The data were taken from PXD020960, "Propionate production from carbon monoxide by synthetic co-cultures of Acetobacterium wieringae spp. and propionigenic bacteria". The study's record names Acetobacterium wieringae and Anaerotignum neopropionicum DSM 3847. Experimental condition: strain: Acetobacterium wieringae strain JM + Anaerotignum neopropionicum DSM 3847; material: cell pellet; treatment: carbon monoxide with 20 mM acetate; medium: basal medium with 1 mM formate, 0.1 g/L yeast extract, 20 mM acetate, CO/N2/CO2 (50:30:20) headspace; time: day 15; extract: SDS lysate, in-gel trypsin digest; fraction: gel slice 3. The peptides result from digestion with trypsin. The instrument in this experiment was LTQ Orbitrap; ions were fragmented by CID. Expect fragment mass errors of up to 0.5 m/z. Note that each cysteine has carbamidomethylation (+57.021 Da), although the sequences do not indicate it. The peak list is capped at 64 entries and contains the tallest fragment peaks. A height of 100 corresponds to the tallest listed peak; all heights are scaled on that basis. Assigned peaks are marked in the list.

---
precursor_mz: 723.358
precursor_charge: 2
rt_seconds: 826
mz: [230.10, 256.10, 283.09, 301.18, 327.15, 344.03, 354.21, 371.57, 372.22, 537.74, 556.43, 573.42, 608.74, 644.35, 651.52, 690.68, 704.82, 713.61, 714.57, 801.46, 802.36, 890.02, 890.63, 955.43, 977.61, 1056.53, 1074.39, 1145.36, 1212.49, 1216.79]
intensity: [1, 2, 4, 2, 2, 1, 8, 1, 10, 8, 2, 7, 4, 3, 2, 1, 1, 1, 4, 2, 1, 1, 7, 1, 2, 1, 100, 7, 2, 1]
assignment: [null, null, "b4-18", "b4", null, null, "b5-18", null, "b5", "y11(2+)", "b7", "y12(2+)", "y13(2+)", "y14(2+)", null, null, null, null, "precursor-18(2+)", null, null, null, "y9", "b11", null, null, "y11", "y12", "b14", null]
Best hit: SAAAAPSPAACGTVSK (prob. 99%)
Mods: only the fixed ones
Elemental formula: C59H100N18O22S
Cleavages seen: 7 of 15
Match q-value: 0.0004
From protein: Diol dehydratase small subunit (pduE, A0A1F2PGS5)
Protein positions: 19-34
Taxon: Acetobacterium wieringae